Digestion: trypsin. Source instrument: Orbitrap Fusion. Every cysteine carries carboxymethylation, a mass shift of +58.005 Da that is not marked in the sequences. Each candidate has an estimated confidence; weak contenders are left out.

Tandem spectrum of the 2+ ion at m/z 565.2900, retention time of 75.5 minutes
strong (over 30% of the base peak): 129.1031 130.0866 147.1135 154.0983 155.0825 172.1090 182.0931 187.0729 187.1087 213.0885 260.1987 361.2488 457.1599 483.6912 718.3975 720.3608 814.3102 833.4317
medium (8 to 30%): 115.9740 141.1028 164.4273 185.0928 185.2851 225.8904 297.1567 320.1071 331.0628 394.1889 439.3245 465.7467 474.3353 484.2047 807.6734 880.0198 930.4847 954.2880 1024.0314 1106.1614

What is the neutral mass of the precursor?
Result 1128.565 Da; calc: (m/z − 1.00728) × 2.

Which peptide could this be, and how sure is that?
QAPDN[Deamidated]EITIK
Reliability: very likely, 95%
Also possible: nothing close

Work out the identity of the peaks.
  129.10 y(1)-18
  130.09 y(1)-17
  147.11 y(1)
  172.11 a(2)
  182.09 b(2)-18
  260.20 y(2)
  297.16 b(3)
  361.25 y(3)
  457.16 int. PDN[Deamidated]E
  465.75 y(8)^2
  474.34 y(4)
  718.40 y(6)
  833.43 y(7)
  930.48 y(8)

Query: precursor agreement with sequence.
The theoretical m/z is 565.2904, which gives an error of -0.7 ppm.

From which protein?
Cell growth-regulating nucleolar protein (LYAR, Q9NX58), residues 321 to 330.

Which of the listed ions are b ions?
b3.